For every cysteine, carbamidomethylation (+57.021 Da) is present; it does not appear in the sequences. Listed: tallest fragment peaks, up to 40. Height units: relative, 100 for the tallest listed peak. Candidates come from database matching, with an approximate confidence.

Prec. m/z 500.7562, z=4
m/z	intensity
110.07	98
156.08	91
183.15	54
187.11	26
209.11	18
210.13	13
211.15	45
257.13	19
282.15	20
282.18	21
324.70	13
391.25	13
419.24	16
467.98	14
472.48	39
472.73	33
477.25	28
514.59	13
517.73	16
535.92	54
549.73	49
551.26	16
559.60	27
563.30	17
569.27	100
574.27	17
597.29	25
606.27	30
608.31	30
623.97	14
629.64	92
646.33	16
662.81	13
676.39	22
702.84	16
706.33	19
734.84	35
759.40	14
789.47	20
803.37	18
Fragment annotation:
y5	569.27
immonium H	110.07
y17 3+	629.64
y1	156.08
a2	183.15
y14 3+	535.92
y9 2+	549.73
b2	211.15
y17 4+	472.48
y13 2+	734.84
y17 4+ M+1	472.73
y10 2+	606.27
y15 3+	559.60
y16 3+	597.29
b7	676.39
internal-PLA	282.18
b8	789.47
y6	706.33
y2	257.13
internal-AH	209.11
y14 2+	803.37
y10-CH4SO 2+	574.27
internal-PLAHGS	563.30
y13-CH4SO 2+	702.84
internal-PLAH	419.24
y5-H2O	551.26
y9-CH4SO 2+	517.73
y11 2+	662.81
Suggested sequence: LPLAHGSLLMM[+15.9949]NHPTNTH (55%); alternatively LPLAHGSLLM[+15.9949]MNHPTNTH (45%)
Localization is not certain.
From protein: DNA oxidative demethylase ALKBH2 (ALKBH2, Q6NS38); Protein positions: 216-233; Taxon: Homo sapiens; Neutral mass: 1998.996 Da

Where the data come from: Species of origin: Homo sapiens. The data were collected using HCD fragmentation.